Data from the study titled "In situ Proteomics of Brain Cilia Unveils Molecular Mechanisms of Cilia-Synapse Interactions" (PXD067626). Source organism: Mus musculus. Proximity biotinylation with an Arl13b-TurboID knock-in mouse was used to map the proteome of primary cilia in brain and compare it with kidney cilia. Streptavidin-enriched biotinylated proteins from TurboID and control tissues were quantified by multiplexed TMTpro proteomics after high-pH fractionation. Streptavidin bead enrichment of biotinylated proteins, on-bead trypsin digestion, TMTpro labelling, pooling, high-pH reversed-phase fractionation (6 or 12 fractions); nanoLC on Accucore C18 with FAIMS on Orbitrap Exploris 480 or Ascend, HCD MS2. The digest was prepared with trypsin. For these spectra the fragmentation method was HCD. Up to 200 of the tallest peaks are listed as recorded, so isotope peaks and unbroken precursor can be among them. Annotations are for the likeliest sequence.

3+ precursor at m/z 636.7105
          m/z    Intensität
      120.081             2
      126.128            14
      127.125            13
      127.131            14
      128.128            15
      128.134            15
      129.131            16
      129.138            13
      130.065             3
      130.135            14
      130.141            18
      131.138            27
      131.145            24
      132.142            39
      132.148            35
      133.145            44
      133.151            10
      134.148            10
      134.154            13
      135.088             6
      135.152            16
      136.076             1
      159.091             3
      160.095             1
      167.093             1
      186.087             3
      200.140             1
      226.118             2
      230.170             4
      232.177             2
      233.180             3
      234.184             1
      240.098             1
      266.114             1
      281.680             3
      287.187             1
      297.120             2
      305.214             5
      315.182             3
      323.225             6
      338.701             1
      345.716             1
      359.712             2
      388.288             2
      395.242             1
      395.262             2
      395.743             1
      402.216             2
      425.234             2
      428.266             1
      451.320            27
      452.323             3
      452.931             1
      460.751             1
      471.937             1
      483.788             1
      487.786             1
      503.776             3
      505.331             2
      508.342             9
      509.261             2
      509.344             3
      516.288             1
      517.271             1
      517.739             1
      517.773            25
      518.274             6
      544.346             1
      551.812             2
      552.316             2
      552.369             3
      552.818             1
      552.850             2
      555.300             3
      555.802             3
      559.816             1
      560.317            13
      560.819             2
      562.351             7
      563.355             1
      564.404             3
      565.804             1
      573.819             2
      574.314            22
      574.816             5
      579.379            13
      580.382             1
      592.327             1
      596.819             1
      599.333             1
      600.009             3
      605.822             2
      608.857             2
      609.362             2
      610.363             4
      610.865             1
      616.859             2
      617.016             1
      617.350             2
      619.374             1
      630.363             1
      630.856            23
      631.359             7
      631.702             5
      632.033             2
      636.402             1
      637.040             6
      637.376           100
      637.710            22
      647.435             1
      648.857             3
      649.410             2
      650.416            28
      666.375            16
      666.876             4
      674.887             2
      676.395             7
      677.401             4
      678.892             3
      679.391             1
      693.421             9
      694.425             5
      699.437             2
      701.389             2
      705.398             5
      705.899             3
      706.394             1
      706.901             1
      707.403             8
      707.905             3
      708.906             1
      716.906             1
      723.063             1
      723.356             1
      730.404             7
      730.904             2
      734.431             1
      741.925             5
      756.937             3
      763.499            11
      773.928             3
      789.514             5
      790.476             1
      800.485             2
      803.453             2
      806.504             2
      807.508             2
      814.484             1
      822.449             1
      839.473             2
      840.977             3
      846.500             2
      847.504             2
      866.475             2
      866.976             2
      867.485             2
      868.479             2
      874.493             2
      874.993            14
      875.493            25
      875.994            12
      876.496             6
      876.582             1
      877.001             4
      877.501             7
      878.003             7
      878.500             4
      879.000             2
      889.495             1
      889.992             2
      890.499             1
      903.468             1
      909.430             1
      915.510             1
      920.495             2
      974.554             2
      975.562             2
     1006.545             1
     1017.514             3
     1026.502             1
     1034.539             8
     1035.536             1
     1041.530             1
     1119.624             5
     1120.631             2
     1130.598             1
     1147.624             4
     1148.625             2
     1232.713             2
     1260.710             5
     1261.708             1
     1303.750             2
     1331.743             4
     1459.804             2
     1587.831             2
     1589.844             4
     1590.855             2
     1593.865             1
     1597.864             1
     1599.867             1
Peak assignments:
mz,ion
451.320,y1
508.342,y2
693.421,y4
806.504,y5
1232.713,y9
616.859,y9 2+
505.331,b2
562.351,b3
676.395,b4
846.500,b6
974.554,b7
619.374,y3-NH3
338.701,y4-NH3 2+
395.242,y5-NH3 2+
551.812,y8-NH3 2+
544.346,b3-H2O
305.214,cleaved tag
126.128,reporter
127.125,reporter
127.131,reporter
128.128,reporter
128.134,reporter
129.131,reporter
129.138,reporter
130.135,reporter
130.141,reporter
131.138,reporter
131.145,reporter
132.142,reporter
132.148,reporter
133.145,reporter
133.151,reporter
134.148,reporter
134.154,reporter
135.152,reporter
452.323,y1 13C
509.344,y2 13C
552.316,y8-NH3 2+ 13C
552.818,y8-NH3 2+ 13C2
563.355,b3 13C
677.401,b4 13C
694.425,y4 13C
807.508,y5 13C
847.504,b6 13C
Assignment: [TMTpro]-SIGNLGQQLGQGK[TMTpro] (0.99)
Monoisotopic mass: 1907.1086 Da
Mass error: +0.6 ppm
Intensity explained: 40%
From protein: RasGAP-activating-like protein 1 (Rasal1, Q9Z268)
Taxon: Mus musculus
Termini: one end was not made by the enzyme